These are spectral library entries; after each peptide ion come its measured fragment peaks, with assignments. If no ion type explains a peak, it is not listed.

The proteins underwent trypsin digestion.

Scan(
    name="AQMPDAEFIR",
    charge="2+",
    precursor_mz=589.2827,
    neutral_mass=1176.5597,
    mz=[314.115, 331.137, 418.236, 435.267, 481.217, 635.349, 733.353, 750.369, 830.399, 847.429, 978.466],
    intensity=[4, 6, 2, 8, 5, 18, 3, 4, 4, 100, 21],
    ion=["b3-NH3", "b3", "y3-NH3", "y3", "y8-NH3 2+", "y5", "y6-NH3", "y6", "y7-NH3", "y7", "y8"]
)
ID confidence: 99%

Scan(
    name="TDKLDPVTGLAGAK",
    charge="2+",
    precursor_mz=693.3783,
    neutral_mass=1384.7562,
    mz=[244.125, 345.171, 346.203, 357.207, 440.247, 458.256, 516.307, 555.273, 573.281, 617.357, 642.855, 684.377, 813.477, 928.504, 1041.593, 1169.681, 1385.755],
    intensity=[2, 1, 1, 2, 4, 6, 3, 2, 18, 4, 2, 7, 12, 6, 2, 10, 100],
    ion=["int(DK)", "b3", "y4", "int(DKL)", "b4-H2O", "b4", "y6", "b5-H2O", "b5", "y7", "y13 2+", "precursor-H2O 2+", "y9", "y10", "y11", "y12", "precursor"]
)
ID confidence: 99%

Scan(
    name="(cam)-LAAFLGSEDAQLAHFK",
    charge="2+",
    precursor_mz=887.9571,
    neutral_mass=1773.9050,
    mz=[214.159, 242.144, 294.178, 313.182, 313.190, 431.233, 432.255, 460.249, 502.272, 545.342, 573.334, 615.355, 630.357, 689.394, 717.388, 726.385, 732.366, 741.355, 743.415, 758.872, 814.454, 828.416, 846.420, 929.488, 1032.500, 1058.527, 1145.546, 1184.555, 1202.586, 1315.669, 1533.756, 1604.791, 1774.907],
    intensity=[1, 10, 3, 26, 20, 9, 13, 44, 7, 3, 13, 11, 6, 2, 4, 1, 1, 1, 7, 1, 8, 1, 1, 6, 2, 3, 1, 1, 12, 10, 13, 5, 100],
    ion=["a2", "b2", "y2", "int(AQL)", "b3", "y3", "a4", "b4", "y4", "a5", "b5", "y5", "b6", "a7", "b7", "y6-NH3", "b14-H2O 2+", "b14 2+", "y6", "y14-NH3 2+", "y7", "b8-H2O", "b8", "y8", "b10", "y9", "y10", "y11-H2O", "y11", "y12", "y14", "y15", "precursor"]
)
ID confidence: 90%